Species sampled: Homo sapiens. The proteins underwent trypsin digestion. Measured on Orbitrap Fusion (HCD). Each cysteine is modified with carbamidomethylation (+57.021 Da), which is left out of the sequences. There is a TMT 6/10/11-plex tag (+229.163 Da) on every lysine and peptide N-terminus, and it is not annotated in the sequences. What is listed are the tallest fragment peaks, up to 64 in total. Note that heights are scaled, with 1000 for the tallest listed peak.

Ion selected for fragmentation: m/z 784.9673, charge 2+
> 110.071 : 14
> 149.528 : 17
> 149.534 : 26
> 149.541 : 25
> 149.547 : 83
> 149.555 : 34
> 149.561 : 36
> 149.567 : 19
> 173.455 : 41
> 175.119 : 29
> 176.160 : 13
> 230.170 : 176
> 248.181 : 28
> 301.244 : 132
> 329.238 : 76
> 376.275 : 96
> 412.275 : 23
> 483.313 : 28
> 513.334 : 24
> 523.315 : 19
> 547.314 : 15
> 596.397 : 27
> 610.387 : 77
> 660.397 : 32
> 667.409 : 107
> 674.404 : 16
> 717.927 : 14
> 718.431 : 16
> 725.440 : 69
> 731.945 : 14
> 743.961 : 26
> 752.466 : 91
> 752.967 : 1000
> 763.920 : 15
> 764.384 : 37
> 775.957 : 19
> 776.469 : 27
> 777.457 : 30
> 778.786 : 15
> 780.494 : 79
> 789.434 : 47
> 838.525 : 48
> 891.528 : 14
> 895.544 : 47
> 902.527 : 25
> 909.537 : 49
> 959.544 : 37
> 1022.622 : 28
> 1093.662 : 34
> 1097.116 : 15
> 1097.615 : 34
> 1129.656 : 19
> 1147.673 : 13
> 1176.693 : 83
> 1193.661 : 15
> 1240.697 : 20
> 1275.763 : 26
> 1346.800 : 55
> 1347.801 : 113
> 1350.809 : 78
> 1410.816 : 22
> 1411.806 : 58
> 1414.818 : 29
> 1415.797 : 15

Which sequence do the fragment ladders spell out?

Neutral mass 1567.920 Da (precursor m/z 784.9673, 2+).

y series, reading in from the C-terminus, initial value water plus a proton (19.018):
y1 376.275: +357.257 = K(+229.16)
y2 513.334: +137.059 = H
y3 610.387: +97.053 = P
y4 667.409: +57.022 = G
y5 780.494: +113.085 = L/I
y6 909.537: +129.043 = E
y7 1022.622: +113.085 = L/I
y8 1093.662: +71.040 = A
y9 1240.697: +147.035 = M(+15.99)
Whole peptide (MH+) minus the last y ion: 328.23 = V with the terminal +229.16

The b series goes from the N-terminus, and its starting value is a proton (1.007):
b1 329.238: +328.231 = V with the terminal +229.16
b3 547.314: +218.076 = a gap that could be A + M(+15.99), or M + S
b4 660.397: +113.083 = L/I
b5 789.434: +129.037 = E
b6 902.527: +113.093 = L/I
b7 959.544: +57.017 = G
b9 1193.661: +234.117 = a gap that could be A + Y, or F + S, or H + P
MH+ minus water minus the last b ion: 357.26 = K(+229.16)

Matched to VM(ox)ALELGPHK, 1567.916 Da calc. The mass differences alone cannot distinguish L from I.

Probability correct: 99%
Peak assignments: 110.071 immonium H | 230.170 whole tag | 301.244 a1 | 329.238 b1 | 376.275 y1 | 412.275 b2-CH4SO | 483.313 b3-CH4SO | 513.334 y2 | 547.314 b3 | 596.397 b4-CH4SO | 610.387 y3 | 660.397 b4 | 667.409 y4 | 725.440 b5-CH4SO | 752.967 prec-CH4SO^2 | 775.957 prec-H2O^2 | 780.494 y5 | 789.434 b5 | 838.525 b6-CH4SO | 891.528 y6-H2O | 895.544 b7-CH4SO | 902.527 b6 | 909.537 y6 | 959.544 b7 | 1022.622 y7 | 1093.662 y8 | 1129.656 b9-CH4SO | 1176.693 y9-CH4SO | 1193.661 b9 | 1240.697 y9